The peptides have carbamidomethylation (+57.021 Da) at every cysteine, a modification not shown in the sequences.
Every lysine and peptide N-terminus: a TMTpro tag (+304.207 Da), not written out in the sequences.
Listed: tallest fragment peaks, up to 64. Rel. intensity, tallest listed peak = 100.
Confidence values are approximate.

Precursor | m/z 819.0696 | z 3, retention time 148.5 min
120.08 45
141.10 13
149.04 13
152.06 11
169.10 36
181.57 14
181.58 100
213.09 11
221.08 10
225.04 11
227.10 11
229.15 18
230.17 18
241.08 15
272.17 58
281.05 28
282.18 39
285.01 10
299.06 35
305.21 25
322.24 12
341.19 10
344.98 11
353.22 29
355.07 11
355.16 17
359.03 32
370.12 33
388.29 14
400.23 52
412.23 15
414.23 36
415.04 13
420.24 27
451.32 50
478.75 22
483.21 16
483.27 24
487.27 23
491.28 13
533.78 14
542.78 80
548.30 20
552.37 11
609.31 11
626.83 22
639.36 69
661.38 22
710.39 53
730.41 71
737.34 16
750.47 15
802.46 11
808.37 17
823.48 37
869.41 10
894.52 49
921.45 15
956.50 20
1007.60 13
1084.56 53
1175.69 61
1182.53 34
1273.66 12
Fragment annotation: 730.41: b5-H3PO4, 639.36: y7-H3PO4, 1175.69: y13-H3PO4, 272.17: y2, 1084.56: b8-H3PO4, 710.39: y8-H3PO4, 894.52: y10-H3PO4, 282.18: internal-PAL, 823.48: y9-H3PO4, 169.10: internal-PA, 1182.53: b8, 353.22: internal-PALA, 420.24: b1, 305.21: cleaved tag, 483.27: y5-H3PO4, 661.38: b4, 548.30: b3, 956.50: b7-H3PO4, 808.37: y8, 355.16: internal-PEQ, 737.34: y7, 412.23: y4-H3PO4, 921.45: y9, 141.10: internal-PA-CO, 491.28: b2, 1007.60: y11-H3PO4, 1273.66: y13, 227.10: internal-PE, 341.19: y3-H3PO4
Candidate sequences:
1. DAGLS[+79.9663]PEQPALALAGVAAS[+79.9663]PR, probability 0.99
Formula: C94[13C]7H170N26[15N]2O38P2
Monoisotopic mass: 2454.1882 Da
Mass error: -0.5 ppm
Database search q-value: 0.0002
Residues whose order the peaks leave open: S5-Q8, P9-A12, G15-S19, P20-R21

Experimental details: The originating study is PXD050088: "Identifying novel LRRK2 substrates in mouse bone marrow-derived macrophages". Origin (species): Mus musculus. Sample details: material: bone marrow-derived macrophages. The digestion used trypsin. MS2 spectra: HCD, acquired on Orbitrap Eclipse.